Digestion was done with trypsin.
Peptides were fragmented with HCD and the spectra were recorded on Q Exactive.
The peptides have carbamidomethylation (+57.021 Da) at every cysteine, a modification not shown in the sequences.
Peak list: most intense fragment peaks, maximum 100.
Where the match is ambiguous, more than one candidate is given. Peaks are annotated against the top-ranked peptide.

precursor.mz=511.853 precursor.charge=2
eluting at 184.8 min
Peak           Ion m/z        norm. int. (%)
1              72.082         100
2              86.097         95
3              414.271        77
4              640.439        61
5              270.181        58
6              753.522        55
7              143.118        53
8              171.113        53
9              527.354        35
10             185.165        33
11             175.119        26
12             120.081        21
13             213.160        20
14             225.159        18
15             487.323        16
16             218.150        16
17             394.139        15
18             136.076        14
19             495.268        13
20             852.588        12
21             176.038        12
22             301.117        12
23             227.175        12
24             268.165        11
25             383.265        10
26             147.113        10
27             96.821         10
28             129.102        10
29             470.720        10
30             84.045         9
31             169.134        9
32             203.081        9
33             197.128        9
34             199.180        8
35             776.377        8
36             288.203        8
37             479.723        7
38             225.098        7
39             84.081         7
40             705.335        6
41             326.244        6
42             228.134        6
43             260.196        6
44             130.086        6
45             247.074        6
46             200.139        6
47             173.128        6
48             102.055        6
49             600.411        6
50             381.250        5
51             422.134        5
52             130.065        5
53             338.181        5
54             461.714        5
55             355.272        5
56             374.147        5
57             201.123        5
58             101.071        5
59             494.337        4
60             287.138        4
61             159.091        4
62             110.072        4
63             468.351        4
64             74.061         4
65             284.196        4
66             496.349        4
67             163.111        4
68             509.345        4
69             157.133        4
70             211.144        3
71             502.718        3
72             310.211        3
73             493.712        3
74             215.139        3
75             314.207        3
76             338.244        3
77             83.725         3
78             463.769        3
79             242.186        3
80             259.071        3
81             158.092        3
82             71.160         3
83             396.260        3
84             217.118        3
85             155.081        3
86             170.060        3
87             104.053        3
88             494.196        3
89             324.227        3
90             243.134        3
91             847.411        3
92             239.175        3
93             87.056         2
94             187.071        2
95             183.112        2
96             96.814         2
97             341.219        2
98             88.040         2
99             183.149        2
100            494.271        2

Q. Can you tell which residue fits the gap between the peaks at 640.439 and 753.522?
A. The peaks are 113.083 apart, matching leucine or isoleucine (L/I) with residue mass 113.084.

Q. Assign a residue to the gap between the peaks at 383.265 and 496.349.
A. They sit 113.084 apart, and that matches leucine or isoleucine (L/I) (residue mass 113.084).

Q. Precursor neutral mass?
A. Neutral mass = 2 × (m/z − 1.00728) = 1021.691 Da.

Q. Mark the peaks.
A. 147.113 -> y1 +K | 218.150 -> y2 +A | 414.271 -> y4 +PV | 527.354 -> y5 +L | 640.439 -> y6 +L | 753.522 -> y7 +L | 852.588 -> y8 +V | 171.113 -> b2 +GL | 270.181 -> b3 +V | 383.265 -> b4 +L | 496.349 -> b5 +L | 129.102 -> y1-H2O | 130.086 -> y1-NH3 | 200.139 -> y2-H2O | 201.123 -> y2-NH3 | 396.260 -> y4-H2O | 143.118 -> a2 | 242.186 -> a3 | 355.272 -> a4 | 468.351 -> a5 | 169.134 -> PV-CO internal | 183.149 -> LP-CO internal | 185.165 -> LV-CO internal | 197.128 -> PV internal | 199.180 -> LL-CO internal | 211.144 -> LP internal | 213.160 -> LV internal | 227.175 -> LL internal | 268.165 -> PVA internal | 310.211 -> LPV internal | 324.227 -> LLP internal | 326.244 -> LVL internal | 381.250 -> LPVA internal | 72.082 -> imm. V | 84.081 -> imm. K-NH3 | 86.097 -> imm. L/I

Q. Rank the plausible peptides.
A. GLVLLLPVAK (prob. 99%)